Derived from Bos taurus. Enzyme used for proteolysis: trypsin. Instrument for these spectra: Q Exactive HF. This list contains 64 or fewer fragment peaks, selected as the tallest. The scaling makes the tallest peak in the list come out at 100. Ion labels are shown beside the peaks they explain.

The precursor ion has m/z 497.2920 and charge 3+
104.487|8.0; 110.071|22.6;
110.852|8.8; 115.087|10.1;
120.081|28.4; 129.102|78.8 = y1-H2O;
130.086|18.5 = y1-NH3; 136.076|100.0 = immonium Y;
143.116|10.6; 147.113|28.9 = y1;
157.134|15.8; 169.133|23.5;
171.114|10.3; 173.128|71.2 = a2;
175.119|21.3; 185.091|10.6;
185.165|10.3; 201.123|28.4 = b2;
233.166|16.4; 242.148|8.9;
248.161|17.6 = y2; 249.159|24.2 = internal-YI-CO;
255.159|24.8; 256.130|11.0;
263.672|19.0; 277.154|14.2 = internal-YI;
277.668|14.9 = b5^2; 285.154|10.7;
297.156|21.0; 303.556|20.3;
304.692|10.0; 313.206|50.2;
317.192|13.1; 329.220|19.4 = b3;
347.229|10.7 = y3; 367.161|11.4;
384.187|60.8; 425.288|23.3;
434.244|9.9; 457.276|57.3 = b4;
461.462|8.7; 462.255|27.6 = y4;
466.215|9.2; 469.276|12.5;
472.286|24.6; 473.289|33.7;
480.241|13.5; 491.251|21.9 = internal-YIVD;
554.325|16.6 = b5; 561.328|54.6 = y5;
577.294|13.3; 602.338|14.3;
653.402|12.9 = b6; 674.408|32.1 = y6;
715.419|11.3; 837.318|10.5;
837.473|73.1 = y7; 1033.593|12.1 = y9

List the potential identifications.
TVKQPVYIVDVTK [secure]

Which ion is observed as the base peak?
m/z 136.076: immonium Y, the immonium ion of tyrosine.

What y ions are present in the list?
y1, y2, y3, y4, y5, y6, y7 and y9.